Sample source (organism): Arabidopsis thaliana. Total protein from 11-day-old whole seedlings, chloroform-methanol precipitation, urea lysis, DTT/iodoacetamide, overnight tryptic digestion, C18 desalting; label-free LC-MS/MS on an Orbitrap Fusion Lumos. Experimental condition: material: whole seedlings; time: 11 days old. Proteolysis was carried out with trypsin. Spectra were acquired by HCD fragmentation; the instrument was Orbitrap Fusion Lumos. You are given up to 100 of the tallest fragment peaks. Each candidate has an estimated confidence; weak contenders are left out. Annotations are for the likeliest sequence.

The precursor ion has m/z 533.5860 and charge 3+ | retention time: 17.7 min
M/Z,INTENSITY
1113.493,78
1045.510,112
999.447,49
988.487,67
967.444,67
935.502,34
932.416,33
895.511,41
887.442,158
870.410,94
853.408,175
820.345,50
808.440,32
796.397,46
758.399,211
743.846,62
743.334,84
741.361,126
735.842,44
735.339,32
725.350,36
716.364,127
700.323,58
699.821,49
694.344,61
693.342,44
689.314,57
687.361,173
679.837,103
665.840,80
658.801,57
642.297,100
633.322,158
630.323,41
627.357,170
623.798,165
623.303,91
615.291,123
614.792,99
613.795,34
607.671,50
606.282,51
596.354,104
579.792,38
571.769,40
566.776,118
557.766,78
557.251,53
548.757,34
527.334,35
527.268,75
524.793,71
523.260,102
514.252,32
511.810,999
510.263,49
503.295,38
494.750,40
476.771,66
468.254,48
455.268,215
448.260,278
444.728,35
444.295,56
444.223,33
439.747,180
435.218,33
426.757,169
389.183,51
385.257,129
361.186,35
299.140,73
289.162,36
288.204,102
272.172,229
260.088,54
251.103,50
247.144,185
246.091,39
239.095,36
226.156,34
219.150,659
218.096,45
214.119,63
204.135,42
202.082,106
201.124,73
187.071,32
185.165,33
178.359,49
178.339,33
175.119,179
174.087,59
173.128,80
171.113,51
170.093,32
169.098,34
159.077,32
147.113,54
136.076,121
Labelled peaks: 175.12 [y1 +R]; 289.16 [y2 +N]; 527.27 [y4 +TH]; 642.30 [y5 +D]; 741.36 [y6 +V]; 870.41 [y7 +E]; 999.45 [y8 +E]; 1113.49 [y9 +N]; 557.25 [y9^2]; 613.80 [y10^2 +I]; 699.82 [y12^2 +GD]; 743.33 [y13^2 +S]; 201.12 [b2 +LS]; 173.13 [a2]; 700.32 [y12^2 13C]
Top candidate: LSGDINEEVDTHNR
ID confidence: 0.90
Elemental formula: C64H103N21O27
Precursor mass error: +1.8 ppm
Matched intensity: 12%
Backbone bonds with an ion: 11 of 13
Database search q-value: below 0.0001
Stretches of unproven order: G3-D4, T11-H12